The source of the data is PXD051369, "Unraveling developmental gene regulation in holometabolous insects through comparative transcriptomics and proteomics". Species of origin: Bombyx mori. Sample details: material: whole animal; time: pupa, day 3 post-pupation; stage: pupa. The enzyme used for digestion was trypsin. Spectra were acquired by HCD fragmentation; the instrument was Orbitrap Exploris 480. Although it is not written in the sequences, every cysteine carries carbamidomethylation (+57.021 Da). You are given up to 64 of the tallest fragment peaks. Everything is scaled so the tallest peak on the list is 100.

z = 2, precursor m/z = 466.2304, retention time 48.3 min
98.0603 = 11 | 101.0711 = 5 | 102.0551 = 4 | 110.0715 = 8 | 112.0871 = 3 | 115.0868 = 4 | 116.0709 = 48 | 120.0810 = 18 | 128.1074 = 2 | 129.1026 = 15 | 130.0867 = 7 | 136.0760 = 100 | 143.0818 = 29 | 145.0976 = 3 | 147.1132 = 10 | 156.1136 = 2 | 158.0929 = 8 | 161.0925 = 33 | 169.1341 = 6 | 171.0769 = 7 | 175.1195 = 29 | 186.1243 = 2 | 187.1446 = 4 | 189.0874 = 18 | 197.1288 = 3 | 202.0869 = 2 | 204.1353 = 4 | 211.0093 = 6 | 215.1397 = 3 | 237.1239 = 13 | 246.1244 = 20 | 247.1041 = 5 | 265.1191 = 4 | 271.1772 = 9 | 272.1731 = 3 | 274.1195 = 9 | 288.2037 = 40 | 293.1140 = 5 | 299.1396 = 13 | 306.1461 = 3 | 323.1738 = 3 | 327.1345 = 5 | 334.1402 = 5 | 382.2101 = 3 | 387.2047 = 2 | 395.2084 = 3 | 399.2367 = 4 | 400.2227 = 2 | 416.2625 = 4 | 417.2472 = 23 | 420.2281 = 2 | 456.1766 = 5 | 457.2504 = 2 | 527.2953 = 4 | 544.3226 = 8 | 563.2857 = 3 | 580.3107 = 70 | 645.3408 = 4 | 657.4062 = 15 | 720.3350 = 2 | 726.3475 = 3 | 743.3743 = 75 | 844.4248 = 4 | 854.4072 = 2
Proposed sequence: STYYELR (prob. 99%)
Elemental formula: C42H62N10O14; Precursor mass error: +1.7 ppm; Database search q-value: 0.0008; Neutral mass: 930.446 Da; Order not shown by the fragments: none
Annotation: 136.0760 imm(Y) | 743.3743 y5 | 580.3107 y4 | 288.2037 y2 | 161.0925 a2 | 175.1195 y1 | 417.2472 y3 | 189.0874 b2 | 299.1396 internal YY-CO | 237.1239 internal TY-CO | 271.1772 y2-NH3 | 158.0929 y1-NH3 | 171.0769 b2-H2O | 327.1345 internal YY | 456.1766 internal YYE | 334.1402 b3-H2O | 293.1140 internal YE | 102.0551 imm(E) | 844.4248 y6 | 399.2367 y3-H2O | 265.1191 internal TY | 563.2857 y4-NH3 | 726.3475 y5-NH3 | 112.0871 imm(R-NH3) | 400.2227 y3-NH3